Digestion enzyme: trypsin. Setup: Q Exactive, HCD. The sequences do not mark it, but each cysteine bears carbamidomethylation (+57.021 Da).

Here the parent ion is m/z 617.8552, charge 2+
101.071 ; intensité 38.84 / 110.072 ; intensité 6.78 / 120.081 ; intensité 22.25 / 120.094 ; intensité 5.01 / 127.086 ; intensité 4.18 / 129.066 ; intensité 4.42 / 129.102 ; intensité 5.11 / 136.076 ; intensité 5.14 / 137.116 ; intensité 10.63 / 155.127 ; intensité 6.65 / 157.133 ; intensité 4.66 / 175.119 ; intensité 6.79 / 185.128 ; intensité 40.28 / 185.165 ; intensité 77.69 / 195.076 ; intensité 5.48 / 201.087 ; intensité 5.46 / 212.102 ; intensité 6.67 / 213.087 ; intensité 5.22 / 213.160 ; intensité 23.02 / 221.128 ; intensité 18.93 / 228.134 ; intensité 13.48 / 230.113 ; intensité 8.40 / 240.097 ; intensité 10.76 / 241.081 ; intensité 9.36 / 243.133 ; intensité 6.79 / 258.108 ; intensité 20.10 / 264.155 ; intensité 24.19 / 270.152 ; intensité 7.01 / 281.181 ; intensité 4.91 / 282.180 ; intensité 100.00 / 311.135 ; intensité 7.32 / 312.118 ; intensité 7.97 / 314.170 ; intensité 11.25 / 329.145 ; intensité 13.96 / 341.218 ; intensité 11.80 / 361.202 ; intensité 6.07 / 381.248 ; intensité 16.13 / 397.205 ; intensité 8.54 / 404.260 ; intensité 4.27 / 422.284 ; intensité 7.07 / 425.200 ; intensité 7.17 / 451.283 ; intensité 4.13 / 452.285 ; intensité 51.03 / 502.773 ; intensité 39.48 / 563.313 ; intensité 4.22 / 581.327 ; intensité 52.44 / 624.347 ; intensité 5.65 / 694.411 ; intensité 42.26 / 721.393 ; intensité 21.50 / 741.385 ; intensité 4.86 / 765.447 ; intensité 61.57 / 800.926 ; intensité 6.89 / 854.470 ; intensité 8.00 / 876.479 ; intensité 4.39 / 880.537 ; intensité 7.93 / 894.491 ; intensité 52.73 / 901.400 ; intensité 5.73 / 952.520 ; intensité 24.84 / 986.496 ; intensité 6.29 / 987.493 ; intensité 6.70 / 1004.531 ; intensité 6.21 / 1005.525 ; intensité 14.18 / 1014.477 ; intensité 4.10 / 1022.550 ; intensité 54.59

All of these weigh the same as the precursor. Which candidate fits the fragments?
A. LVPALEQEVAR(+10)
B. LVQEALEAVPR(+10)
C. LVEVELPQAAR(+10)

Pick B, LVQEALEAVPR(+10).

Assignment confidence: 99%
Assignments:
- 101.071: imm(Q)
- 185.128: y1
- 185.165: a2
- 201.087: internal EA
- 213.160: b2
- 228.134: internal VQ
- 230.113: internal QE-28
- 240.097: internal QE-18
- 243.133: internal LE
- 258.108: internal QE
- 282.180: y2
- 311.135: internal QEA-18
- 314.170: internal EAL
- 329.145: internal QEA
- 341.218: b3
- 381.248: y3
- 397.205: internal EAVP
- 452.285: y4
- 502.773: y9-18^2+
- 563.313: y5-18
- 581.327: y5
- 694.411: y6
- 765.447: y7
- 876.479: y8-18
- 894.491: y8
- 1004.531: y9-18
- 1005.525: y9-17
- 1022.550: y9